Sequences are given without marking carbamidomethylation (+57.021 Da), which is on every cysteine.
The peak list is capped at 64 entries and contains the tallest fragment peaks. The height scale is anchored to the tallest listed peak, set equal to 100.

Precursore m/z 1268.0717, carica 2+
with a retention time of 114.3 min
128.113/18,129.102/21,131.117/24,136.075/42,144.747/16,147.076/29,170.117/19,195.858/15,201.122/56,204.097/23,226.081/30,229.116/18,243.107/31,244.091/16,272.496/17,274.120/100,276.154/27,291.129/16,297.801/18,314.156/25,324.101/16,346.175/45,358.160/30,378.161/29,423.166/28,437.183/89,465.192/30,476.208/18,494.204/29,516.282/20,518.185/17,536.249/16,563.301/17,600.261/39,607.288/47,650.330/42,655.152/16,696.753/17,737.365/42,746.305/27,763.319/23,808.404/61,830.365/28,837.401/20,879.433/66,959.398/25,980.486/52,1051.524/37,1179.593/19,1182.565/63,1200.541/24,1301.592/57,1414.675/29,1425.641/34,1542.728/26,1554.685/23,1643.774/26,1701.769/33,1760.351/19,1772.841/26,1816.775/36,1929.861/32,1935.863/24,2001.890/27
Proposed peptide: DIENQYETQITQIEHEVSSSGQ
Posterior probability: 0.99
Monoisotopic mass: 2534.1409 Da
Precursor error: -4.7 ppm
Intensity explained: 32%
Protein: Keratin, type I cytoskeletal 9 (KRT9, P35527)
Protein's organism: Homo sapiens
Observed mass: 2534.129 Da
Order not fixed by the main ion series: D1-I2, N4-Q5, Q12-I13, H15-V17
Interpreted peaks:
128.113/18 ?,129.102/21 ?,131.117/24 ?,136.075/42 imm Y,144.747/16 ?,147.076/29 y1,170.117/19 ?,195.858/15 ?,201.122/56 a2,204.097/23 y2,226.081/30 ?,229.116/18 b2,243.107/31 ?,244.091/16 ?,272.496/17 ?,274.120/100 ?,276.154/27 ?,291.129/16 y3,297.801/18 ?,314.156/25 ?,324.101/16 ?,346.175/45 ?,358.160/30 b3,378.161/29 y4,423.166/28 ?,437.183/89 ?,465.192/30 y5,476.208/18 ?,494.204/29 ?,516.282/20 ?,518.185/17 ?,536.249/16 ?,563.301/17 ?,600.261/39 b5,607.288/47 ?,650.330/42 ?,655.152/16 ?,696.753/17 ?,737.365/42 ?,746.305/27 b6-NH3,763.319/23 b6,808.404/61 ?,830.365/28 y8,837.401/20 ?,879.433/66 ?,959.398/25 y9,980.486/52 ?,1051.524/37 ?,1179.593/19 ?,1182.565/63 ?,1200.541/24 y11,1301.592/57 y12,1414.675/29 y13,1425.641/34 ?,1542.728/26 y14,1554.685/23 ?,1643.774/26 y15,1701.769/33 ?,1760.351/19 ?,1772.841/26 y16,1816.775/36 ?,1929.861/32 ?,1935.863/24 y17,2001.890/27 ?

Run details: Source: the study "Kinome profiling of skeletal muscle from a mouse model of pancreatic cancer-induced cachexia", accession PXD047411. The sample analysed here came from Mus musculus. Conditions of this sample: strain: C57BL/6J; material: quadriceps muscle; extract: multiplexed kinase inhibitor bead enrichment. For digestion, trypsin was used. Spectra were recorded on Q Exactive HF using HCD fragmentation.